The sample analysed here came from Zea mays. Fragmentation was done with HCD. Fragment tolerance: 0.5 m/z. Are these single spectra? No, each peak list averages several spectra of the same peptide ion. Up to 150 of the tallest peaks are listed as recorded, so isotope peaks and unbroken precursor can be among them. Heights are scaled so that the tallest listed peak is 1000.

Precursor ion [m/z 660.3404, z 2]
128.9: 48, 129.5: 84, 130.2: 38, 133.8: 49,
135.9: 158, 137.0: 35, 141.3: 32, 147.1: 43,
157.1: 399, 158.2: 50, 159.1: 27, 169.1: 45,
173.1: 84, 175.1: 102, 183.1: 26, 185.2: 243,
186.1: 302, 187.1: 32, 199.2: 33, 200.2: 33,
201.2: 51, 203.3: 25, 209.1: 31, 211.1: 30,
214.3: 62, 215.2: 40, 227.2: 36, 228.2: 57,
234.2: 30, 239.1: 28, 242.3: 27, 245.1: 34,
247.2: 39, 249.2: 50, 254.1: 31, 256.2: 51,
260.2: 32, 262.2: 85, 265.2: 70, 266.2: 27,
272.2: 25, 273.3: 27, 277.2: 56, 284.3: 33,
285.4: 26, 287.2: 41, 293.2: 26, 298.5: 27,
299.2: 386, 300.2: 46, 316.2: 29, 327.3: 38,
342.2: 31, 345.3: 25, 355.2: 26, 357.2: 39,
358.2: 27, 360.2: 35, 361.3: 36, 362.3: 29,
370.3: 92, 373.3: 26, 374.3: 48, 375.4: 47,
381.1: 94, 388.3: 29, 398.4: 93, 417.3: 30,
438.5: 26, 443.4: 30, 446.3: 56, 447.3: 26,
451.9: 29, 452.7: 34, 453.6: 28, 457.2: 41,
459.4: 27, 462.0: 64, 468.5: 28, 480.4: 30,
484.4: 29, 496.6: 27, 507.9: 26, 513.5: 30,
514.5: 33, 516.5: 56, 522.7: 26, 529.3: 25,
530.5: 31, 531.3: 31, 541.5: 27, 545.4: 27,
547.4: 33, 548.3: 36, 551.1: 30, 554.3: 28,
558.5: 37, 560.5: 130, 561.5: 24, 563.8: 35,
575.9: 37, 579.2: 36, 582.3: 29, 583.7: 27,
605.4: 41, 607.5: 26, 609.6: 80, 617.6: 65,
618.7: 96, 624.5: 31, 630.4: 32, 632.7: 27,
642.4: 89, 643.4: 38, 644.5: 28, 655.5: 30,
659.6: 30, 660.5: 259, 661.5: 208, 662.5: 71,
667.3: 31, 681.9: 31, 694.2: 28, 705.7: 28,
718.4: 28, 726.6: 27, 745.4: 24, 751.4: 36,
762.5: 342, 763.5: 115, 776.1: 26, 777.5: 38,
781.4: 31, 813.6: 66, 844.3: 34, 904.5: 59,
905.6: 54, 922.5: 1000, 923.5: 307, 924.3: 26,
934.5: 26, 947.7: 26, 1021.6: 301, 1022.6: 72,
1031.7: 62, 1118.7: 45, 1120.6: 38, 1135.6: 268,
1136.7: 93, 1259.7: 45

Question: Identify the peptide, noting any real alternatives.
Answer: AINVC[+57.0215]TTNALSR (99%)

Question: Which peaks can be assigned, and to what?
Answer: 175.1 y1 +R | 262.2 y2 +S | 446.3 y4 +AL | 560.5 y5 +N | 762.5 y7 +TT | 922.5 y8 +C[+57.0215] | 1021.6 y9 +V | 1135.6 y10 +N | 185.2 b2 +AI | 299.2 b3 +N | 398.4 b4 +V | 904.5 y8-H2O | 642.4 b6-NH3 | 157.1 a2 | 370.3 a4 | 561.5 y5+i | 763.5 y7+i | 923.5 y8+i | 1022.6 y9+i | 1136.7 y10+i

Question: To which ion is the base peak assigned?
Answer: Peak m/z 922.5 -> y8: the last 8 residues (CTTNALSR), charge 1+.

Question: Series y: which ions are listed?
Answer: y1, y2, y4, y5, y7, y8, y9 and y10.